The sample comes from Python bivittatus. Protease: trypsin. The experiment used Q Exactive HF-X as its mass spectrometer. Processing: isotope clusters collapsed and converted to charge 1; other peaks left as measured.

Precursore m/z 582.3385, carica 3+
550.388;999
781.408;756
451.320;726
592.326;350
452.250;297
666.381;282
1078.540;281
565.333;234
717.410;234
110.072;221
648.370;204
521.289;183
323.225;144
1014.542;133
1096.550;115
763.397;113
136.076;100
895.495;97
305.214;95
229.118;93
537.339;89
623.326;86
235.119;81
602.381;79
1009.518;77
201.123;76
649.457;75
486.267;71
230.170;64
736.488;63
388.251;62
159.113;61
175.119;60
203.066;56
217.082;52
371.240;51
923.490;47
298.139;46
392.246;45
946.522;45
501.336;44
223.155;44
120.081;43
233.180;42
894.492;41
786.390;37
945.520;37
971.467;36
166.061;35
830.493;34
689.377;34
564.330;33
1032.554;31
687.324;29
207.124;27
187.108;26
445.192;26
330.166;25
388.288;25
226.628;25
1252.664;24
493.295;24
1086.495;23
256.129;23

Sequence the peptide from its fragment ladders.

The precursor's neutral mass is 1743.994 Da, given m/z 582.3385 and charge 3+.

In the y series, reading runs from the C-terminus and begins at water plus a proton (19.018):
y1 451.320: +432.302 = K(+304.21)
y2 550.388: +99.068 = V
y3 649.457: +99.069 = V
y4 736.488: +87.031 = S
Gap from the last y ion to MH+: 1008.51 = a gap that this step does not resolve

b-ion ladder, read starting at the N-terminus, from a single proton (1.007):
b1 452.250: +451.243 = M(+15.99) with the terminal +304.21
b2 565.333: +113.083 = L/I
b3 666.381: +101.048 = T
b4 781.408: +115.027 = D
b5 894.492: +113.084 = L/I
b6 1009.518: +115.026 = D
b7 1096.550: +87.032 = S
Step from the last b ion to MH+ less water: 630.44 = a gap that this step does not resolve

Record: peptide (+304.21)-M(+15.99)ITDLDSVVK(+304.21), matched; mass 1743.994 Da, calculated. The steps do not tell L from I, so the letters chosen there are not shown by the ladders.

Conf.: 0.99
Annotated peaks:
y1 451.32
y2 550.39
y3 649.46
y4 736.49
b1 452.25
b2 565.33
b3 666.38
b4 781.41
b5 894.49
b6 1009.52
b7 1096.55
b2-CH4SO 501.34
b3-CH4SO 602.38
b3-H2O 648.37
b4-CH4SO 717.41
b4-H2O 763.40
b5-CH4SO 830.49
b6-CH4SO 945.52
b7-CH4SO 1032.55
b7-H2O 1078.54
a2 537.34
int. SV-CO 159.11
int. SV 187.11
int. DL-CO 201.12
int. DS 203.07
int. TD 217.08
int. DL 229.12
int. ITD 330.17
int. TDLD 445.19
intact tag 305.21